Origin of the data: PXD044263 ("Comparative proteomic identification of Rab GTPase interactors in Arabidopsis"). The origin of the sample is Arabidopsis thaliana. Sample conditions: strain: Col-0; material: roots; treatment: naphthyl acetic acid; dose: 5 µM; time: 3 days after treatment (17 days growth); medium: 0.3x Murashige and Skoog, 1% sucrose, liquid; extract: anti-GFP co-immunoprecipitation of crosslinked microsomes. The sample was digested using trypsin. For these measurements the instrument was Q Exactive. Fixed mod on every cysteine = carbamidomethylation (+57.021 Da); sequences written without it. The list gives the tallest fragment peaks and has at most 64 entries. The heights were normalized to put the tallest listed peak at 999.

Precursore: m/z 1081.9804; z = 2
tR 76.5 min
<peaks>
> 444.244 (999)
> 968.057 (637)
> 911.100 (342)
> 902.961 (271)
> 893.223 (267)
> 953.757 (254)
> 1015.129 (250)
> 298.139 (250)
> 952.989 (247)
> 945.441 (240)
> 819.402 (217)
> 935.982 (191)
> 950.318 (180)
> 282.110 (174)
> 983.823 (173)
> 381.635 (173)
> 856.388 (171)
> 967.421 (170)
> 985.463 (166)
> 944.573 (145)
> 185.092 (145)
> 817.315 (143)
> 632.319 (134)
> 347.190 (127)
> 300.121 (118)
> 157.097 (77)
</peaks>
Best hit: SPDM(ox)GDYVDFGIAFSTPAEK (probable)
Elemental formula: C96H139N21O34S
Calculated mass: 2161.9514 Da
Precursor mass error: -2.4 ppm
Intensity explained: 32%
Neutral mass: 2161.946 Da
Residues whose order the peaks leave open: S1-P2, M4-F14, S15-T16, A18-K20
Peak labels: a2 157.097; b2 185.092; b3-H2O 282.110; internal PAE 298.139; b3 300.121; y3 347.190; y4 444.244; y6 632.319